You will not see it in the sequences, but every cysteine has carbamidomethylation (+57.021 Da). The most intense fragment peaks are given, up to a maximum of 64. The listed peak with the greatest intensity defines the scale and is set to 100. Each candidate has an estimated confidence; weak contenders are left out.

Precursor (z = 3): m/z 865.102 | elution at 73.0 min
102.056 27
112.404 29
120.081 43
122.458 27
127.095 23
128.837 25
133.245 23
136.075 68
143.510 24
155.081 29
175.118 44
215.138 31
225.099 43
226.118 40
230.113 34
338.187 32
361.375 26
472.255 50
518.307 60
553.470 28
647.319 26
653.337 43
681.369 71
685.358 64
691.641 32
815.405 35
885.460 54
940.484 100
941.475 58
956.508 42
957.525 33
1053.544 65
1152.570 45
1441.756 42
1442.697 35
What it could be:
1) SHIPAFLAGEEPGAYICVYPFVR (0.90)
Mods: only the fixed ones; Molecular formula: C122H177N29O32S; Calculated mass: 2592.2835 Da; Cleavages seen: 9 of 22; Protein's organism: Mycobacterium tuberculosis; Precursor neutral mass: 2592.284 Da
Peaks accounted for: 940.484 [y7] | 681.369 [y5] | 136.075 [immonium Y] | 1053.544 [y8] | 518.307 [y4] | 1152.570 [b11] | 175.118 [y1] | 653.337 [b6] | 225.099 [b2] | 120.081 [immonium F] | 1441.756 [y12] | 226.118 [internal-PGA] | 338.187 [b3] | 155.081 [internal-PG] | 102.056 [immonium E]

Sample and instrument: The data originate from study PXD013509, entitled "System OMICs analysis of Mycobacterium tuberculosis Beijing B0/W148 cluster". Sample from Mycobacterium tuberculosis. The protein sample was treated with trypsin for digestion. Acquired on Q Exactive.